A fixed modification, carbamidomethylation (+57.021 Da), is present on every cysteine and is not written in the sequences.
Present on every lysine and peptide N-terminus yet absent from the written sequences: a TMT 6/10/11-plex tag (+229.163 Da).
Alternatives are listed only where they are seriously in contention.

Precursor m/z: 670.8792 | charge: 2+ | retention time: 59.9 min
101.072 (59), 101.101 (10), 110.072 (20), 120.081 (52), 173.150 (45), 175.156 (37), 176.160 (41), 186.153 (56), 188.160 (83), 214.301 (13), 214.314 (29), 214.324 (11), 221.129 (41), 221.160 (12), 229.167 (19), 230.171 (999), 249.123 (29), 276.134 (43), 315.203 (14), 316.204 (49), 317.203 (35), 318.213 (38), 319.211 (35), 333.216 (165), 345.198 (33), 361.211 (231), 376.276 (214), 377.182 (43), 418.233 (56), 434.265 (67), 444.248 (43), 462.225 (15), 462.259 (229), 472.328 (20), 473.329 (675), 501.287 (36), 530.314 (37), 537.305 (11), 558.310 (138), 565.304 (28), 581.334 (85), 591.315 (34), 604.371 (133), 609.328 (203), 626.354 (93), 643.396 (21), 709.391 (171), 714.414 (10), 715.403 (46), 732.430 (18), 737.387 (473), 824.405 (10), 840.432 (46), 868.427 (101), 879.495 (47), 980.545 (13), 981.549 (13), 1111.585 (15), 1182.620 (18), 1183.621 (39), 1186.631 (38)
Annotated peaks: 376.276 is y1, 473.329 is y2, 604.371 is y3, 732.430 is y4, 879.495 is y5, 980.545 is y6, 361.211 is b1, 462.259 is b2, 609.328 is b3, 737.387 is b4, 868.427 is b5, 714.414 is y4-H2O, 715.403 is y4-NH3, 444.248 is b2-H2O, 591.315 is b3-H2O, 333.216 is a1, 434.265 is a2, 581.334 is a3, 709.391 is a4, 840.432 is a5, 221.129 is int TF-CO, 249.123 is int TF, 276.134 is int FQ, 377.182 is int TFQ, 101.072 is imm Q, 120.081 is imm F, 230.171 is cleaved tag, 981.549 is y6 isotope
Putative peptide: MTFQMPK, 99%
Chemical formula: C55[13C]8H103N11[15N]2O14S2 | Theoretical neutral mass: 1339.7398 Da | Intensity explained: 79% | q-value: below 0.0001 | Protein: Myozenin-1 (Myoz1, Q9JK37) | Protein positions: 235-241 | Residues the ladder does not order: none

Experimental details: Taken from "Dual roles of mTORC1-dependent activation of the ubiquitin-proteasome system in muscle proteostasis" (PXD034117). The analysed material came from Mus musculus. The protease used was trypsin. The measurements were made on Q Exactive HF.